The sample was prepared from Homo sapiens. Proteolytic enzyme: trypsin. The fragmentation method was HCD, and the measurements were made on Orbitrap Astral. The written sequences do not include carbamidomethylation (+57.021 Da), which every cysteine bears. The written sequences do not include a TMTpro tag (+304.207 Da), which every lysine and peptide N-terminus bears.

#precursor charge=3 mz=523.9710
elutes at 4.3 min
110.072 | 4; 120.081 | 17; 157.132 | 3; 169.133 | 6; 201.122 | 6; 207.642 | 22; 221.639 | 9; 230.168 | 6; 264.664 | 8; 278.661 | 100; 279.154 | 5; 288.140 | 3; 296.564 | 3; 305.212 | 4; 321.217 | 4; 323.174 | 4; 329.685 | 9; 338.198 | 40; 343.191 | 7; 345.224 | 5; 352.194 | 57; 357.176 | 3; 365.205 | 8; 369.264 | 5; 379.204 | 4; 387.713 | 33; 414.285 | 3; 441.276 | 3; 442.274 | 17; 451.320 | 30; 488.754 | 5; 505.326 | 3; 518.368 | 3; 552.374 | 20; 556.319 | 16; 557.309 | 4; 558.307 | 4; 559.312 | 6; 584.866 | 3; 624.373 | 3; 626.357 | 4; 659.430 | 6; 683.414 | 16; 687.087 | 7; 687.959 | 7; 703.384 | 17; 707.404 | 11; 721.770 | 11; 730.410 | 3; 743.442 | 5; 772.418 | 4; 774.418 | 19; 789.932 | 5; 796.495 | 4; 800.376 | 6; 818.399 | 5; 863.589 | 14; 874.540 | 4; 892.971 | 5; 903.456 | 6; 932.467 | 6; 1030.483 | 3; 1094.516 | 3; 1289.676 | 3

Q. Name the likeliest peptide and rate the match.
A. HNFAIMTK
Confidence: 0.98

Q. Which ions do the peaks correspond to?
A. y1 (451.320) | y2 (552.374) | y3 (683.414) | y4 (796.495) | b1 (442.274) | b1^2+ (221.639) | b2 (556.319) | b2^2+ (278.661) | b3 (703.384) | b3^2+ (352.194) | b4 (774.418) | b4^2+ (387.713) | b3-H2O^2+ (343.191) | b4-NH3^2+ (379.204) | a1 (414.285) | immonium H (110.072) | immonium F (120.081) | intact tag (305.212)

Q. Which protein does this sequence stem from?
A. Calcium-binding protein 39-like (CAB39L, Q9H9S4), residues 240 to 247.

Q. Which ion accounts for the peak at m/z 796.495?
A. The ion observed at m/z 796.495 is y4. It represents the last 4 residues (IMTK), charge 1+.

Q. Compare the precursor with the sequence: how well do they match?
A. Theory gives m/z 523.9737; the error is then -5.2 ppm.